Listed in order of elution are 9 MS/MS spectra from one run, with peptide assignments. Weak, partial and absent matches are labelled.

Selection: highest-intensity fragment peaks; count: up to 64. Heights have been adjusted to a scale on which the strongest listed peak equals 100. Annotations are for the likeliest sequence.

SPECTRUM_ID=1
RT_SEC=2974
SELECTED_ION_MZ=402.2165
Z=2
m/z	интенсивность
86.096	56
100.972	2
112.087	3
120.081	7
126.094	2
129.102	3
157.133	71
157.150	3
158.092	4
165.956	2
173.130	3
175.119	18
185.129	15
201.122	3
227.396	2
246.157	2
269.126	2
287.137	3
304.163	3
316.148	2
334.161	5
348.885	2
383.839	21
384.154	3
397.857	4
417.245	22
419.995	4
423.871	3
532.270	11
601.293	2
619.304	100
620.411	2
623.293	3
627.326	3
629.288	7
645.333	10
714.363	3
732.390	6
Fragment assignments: y1 175.119 | y2 304.163 | y3 417.245 | y4 532.270 | y5 619.304 | y6 732.390 | b2 185.129 | y1-NH3 158.092 | y2-NH3 287.137 | y5-H2O 601.293 | a2 157.133 | internal-LS-CO 173.130 | internal-LS 201.122 | immonium L/I 86.096 | immonium R-NH3 112.087
Best hit: ALSDLER
How sure: 95%
Could also be: none in contention
Elemental formula: C33H58N10O13
Precursor neutral mass: 802.418 Da
Residues the ladder does not order: none

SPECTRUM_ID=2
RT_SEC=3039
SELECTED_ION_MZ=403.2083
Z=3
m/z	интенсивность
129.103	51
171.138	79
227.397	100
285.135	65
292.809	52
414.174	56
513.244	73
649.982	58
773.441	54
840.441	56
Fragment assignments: b2 285.135 | b3 414.174 | b4 513.244 | y1-H2O 129.103
Best hit: HFEVFTDKGK
How sure: 75%
Could also be: none in contention
Precursor neutral mass: 1206.603 Da

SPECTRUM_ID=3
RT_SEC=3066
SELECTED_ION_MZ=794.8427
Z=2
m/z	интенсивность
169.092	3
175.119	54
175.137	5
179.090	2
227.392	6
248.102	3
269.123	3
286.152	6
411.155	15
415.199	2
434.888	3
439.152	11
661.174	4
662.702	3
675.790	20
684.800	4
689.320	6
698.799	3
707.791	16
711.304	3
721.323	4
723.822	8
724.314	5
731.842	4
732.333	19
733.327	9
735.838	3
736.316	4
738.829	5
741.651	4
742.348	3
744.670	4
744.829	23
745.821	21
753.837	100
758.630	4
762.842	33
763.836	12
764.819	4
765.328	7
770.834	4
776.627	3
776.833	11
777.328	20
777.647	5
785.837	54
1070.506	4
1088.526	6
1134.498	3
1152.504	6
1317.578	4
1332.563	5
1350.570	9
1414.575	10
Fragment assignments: nothing assigned
Best hit: no peptide assigned
Precursor neutral mass: 1587.671 Da

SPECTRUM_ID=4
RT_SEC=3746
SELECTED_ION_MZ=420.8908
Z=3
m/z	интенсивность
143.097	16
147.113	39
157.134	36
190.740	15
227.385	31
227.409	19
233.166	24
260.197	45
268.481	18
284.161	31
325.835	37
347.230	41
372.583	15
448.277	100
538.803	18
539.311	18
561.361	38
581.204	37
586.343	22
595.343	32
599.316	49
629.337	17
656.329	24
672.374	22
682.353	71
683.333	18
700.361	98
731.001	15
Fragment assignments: nothing assigned
Best hit: not identified
Precursor neutral mass: 1259.651 Da
Some peaks fit a peptide that may have been co-isolated: ALREETLTSLK (3+, m/z 420.91): y1 147.113 | y2 260.197 | y3 347.230 | y4 448.277 | y5 561.361 | b5 599.316 | b6 700.361

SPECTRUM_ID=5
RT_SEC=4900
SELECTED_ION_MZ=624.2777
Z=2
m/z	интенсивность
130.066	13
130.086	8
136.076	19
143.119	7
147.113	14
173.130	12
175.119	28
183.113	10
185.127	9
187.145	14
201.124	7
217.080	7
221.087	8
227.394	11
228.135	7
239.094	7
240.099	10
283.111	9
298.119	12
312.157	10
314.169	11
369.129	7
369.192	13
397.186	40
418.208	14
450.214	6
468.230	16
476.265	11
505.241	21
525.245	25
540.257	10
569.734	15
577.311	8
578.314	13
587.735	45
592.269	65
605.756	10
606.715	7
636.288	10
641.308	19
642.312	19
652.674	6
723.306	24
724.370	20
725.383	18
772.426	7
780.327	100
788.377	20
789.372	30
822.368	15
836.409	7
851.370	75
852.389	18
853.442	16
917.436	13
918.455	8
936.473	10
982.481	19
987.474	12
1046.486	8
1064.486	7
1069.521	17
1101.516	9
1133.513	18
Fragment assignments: nothing assigned
Best hit: unassigned
Precursor neutral mass: 1246.541 Da

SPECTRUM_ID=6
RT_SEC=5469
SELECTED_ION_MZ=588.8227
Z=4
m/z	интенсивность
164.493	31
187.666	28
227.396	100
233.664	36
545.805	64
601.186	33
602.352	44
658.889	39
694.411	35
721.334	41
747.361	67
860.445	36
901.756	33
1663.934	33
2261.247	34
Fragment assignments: b9^2 545.805 | b10^2 602.352 | b11^2 658.889 | b12^2 694.411
Best hit: VVHLQEDRLLLAQVQNEGYK
How sure: 60%
Could also be: none in contention
Precursor neutral mass: 2351.262 Da

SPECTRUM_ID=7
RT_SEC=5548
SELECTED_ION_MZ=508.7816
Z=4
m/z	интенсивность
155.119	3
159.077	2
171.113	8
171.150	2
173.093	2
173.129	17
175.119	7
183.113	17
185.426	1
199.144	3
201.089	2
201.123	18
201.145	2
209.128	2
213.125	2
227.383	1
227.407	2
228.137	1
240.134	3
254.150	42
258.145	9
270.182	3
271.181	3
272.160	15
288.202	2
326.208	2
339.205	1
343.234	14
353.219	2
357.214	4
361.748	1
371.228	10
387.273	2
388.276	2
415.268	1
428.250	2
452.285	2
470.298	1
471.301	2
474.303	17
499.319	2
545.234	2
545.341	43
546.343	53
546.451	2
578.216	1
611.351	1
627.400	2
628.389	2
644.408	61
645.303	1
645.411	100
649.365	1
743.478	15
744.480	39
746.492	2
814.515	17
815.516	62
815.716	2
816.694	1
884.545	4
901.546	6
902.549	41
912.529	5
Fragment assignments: y1 175.119 | b2 201.123 | b3 272.160 | b4 371.228 | b8^2 428.250 | b2-H2O 183.113 | b3-H2O 254.150 | b4-H2O 353.219 | b6-NH3 611.351 | a2 173.129 | a4 343.234
Best hit: TVAVRTLNPEHLGQGGVQR
How sure: 30%
Could also be: none in contention
Precursor neutral mass: 2031.097 Da

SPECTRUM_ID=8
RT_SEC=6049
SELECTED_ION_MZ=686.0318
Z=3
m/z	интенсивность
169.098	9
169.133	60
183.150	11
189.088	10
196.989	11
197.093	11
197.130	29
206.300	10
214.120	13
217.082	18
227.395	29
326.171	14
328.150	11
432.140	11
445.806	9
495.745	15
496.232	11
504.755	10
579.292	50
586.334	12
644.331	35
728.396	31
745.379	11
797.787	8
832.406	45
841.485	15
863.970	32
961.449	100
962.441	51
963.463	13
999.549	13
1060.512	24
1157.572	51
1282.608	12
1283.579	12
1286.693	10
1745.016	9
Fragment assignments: y6 728.396 | y7 841.485 | y11 1286.693 | y15^2 863.970 | b2 217.082 | a2 189.088
Best hit: TDLPETIETSKLPEDVIR
How sure: 90%
Could also be: none in contention
Elemental formula: C89H150N22O33
Precursor neutral mass: 2055.074 Da
Residues the ladder does not order: T1-D2, P4-I7, E8-K11, P13-R18
Further peaks fit a co-eluting peptide: VNPVESTPWWR (2+, m/z 685.85): b2 214.120 | y4 644.331 | y5 745.379 | y7 961.449 | y9 1157.572

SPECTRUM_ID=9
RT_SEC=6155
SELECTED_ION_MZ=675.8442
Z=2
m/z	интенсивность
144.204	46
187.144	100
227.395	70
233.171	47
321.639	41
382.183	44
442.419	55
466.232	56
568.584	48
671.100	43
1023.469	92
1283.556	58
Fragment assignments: y4 466.232 | y9 1023.469 | a2 187.144
Best hit: ITIDDDVIFDGK
How sure: 55%
Could also be: none in contention
Precursor neutral mass: 1349.674 Da

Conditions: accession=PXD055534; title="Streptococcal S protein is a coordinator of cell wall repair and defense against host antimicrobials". The sample derives from Streptococcus pneumoniae D39. Recorded for this sample: strain: D39; material: cell lysate; medium: C+Y medium; time: exponential phase (OD600 0.2); extract: GFP-Trap pull-down. Protease used: trypsin. Recorded on Orbitrap Exploris 480.